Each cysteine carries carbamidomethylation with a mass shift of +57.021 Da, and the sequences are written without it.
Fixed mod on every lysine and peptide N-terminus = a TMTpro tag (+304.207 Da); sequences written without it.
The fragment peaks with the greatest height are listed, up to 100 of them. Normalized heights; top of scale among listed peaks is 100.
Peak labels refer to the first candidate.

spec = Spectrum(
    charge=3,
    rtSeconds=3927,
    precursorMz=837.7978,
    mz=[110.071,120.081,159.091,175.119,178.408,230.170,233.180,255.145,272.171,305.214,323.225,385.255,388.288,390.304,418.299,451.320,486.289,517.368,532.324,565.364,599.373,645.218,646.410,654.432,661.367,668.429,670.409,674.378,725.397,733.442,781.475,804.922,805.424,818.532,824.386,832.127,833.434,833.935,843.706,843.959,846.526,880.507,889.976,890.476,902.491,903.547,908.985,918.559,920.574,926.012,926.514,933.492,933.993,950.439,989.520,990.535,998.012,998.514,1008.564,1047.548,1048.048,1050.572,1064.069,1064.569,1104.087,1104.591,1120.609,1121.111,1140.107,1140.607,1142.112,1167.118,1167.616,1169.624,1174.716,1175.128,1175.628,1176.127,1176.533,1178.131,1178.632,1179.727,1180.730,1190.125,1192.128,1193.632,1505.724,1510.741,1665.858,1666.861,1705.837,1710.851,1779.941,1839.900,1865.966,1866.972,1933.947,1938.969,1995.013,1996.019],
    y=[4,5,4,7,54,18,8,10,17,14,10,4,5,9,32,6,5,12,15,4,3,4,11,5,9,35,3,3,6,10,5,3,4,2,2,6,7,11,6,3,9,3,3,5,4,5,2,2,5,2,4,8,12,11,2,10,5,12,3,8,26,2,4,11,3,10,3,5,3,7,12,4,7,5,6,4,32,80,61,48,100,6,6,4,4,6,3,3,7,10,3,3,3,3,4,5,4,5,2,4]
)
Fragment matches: 175.119 (y1), 272.171 (y2), 385.255 (y3), 532.324 (y4), 661.367 (y5), 950.439 (y7), 1176.533 (y9), 804.922 (y10++), 1665.858 (y11), 833.434 (y11++), 889.976 (y12++), 1865.966 (y13), 933.492 (y13++), 1995.013 (y14), 998.012 (y14++), 1047.548 (y15++), 418.299 (b1), 517.368 (b2), 646.410 (b3), 733.442 (b4), 846.526 (b5), 903.547 (b6), 668.429 (b7++), 781.475 (b9++), 926.012 (b11++), 990.535 (b12++), 1064.069 (b13++), 1120.609 (b14++), 255.145 (y2-NH3), 390.304 (a1), 818.532 (a5), 832.127 (parent-NH3+++), 645.218 (internal-PECEE), 120.081 (imm F), 305.214 (cleaved tag), 805.424 (y10++ M+1), 833.935 (y11++ M+1), 890.476 (y12++ M+1), 926.514 (b11++ M+1), 933.993 (y13++ M+1), 1064.569 (b13++ M+1), 1121.111 (b14++ M+1), 1666.861 (y11 M+1), 1866.972 (y13 M+1), 1996.019 (y14 M+1)
Leading candidate: IVESLGKPECEEFLPR - 0.99
Modifications: only the fixed ones
Calculated mass: 2510.3700 Da
Mass error: +0.6 ppm
Explained intensity: 42%
Bonds covered: 13 of 15
From protein: Ubiquitin-like modifier-activating enzyme 6 (UBA6, A0AVT1)
Protein positions: 424-439
Species: Homo sapiens

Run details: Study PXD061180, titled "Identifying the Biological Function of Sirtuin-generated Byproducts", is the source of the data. The sample derives from Homo sapiens. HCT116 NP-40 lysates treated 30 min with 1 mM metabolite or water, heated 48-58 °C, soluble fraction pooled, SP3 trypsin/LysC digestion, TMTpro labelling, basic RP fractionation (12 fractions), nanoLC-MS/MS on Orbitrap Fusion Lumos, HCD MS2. Conditions of this sample: strain: HCT116; material: cell lysate; extract: soluble fraction after 48-58 °C heat gradient; multiplexed treatments: water control, O-acetyl-ADP-ribose, ADP-ribose, nicotinamide, NAD, AMP (1 mM each). Proteins were subjected to digestion with trypsin. Fragment spectra were generated by HCD and measured on Orbitrap Fusion Lumos.